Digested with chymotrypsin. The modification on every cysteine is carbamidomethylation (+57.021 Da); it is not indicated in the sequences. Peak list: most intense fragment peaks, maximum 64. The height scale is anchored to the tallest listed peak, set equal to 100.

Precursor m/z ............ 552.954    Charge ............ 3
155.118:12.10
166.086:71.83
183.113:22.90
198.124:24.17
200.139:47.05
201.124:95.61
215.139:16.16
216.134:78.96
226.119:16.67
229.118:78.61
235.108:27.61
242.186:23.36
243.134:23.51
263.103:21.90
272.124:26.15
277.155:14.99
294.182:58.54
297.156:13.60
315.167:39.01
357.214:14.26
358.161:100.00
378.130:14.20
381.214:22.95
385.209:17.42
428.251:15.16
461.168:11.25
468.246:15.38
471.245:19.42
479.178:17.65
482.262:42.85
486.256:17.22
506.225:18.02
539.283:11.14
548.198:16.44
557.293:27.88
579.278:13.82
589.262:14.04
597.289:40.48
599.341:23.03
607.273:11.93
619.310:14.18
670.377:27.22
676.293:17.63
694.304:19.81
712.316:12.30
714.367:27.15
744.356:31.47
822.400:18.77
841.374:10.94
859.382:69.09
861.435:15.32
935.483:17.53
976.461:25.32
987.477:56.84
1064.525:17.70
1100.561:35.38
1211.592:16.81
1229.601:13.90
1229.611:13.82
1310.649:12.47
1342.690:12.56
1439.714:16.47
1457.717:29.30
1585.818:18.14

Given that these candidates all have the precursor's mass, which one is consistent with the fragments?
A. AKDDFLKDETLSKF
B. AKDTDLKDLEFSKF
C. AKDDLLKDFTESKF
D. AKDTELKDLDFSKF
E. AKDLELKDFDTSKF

Answer: E
Looking at matched b and y ions, we get 8 for A, 8 for B, 8 for C, 8 for D and 18 for E.

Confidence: 99%
Assigned peaks: 166.086 (y1) | 183.113 (b2-NH3) | 198.124 (int(SK-H2O)) | 200.139 (b2) | 201.124 (int(DL-CO)) | 215.139 (int(LE-CO)) | 216.134 (int(SK)) | 229.118 (int(DL)) | 235.108 (int(DF-CO)) | 242.186 (int(LK)) | 243.134 (int(LE)) | 263.103 (int(DF)) | 277.155 (y2-NH3) | 294.182 (y2) | 297.156 (b3-H2O) | 315.167 (b3) | 357.214 (int(KDL)) | 358.161 (int(DLE)) | 378.130 (int(DFD)) | 381.214 (y3) | 428.251 (b4) | 471.245 (int(DLEL)) | 479.178 (int(DFDT)) | 482.262 (y4) | 486.256 (int(KDLE)) | 506.225 (int(KDFD)) | 539.283 (b5-H2O) | 557.293 (b5) | 579.278 (y5-H2O) | 597.289 (y5) | 670.377 (b6) | 744.356 (y6) | 841.374 (y7-H2O) | 859.382 (y7) | 987.477 (y8) | 1100.561 (y9) | 1211.592 (y10-H2O) | 1229.601 (y10) | 1342.690 (y11) | 1439.714 (y12-H2O) | 1457.717 (y12) | 1585.818 (y13)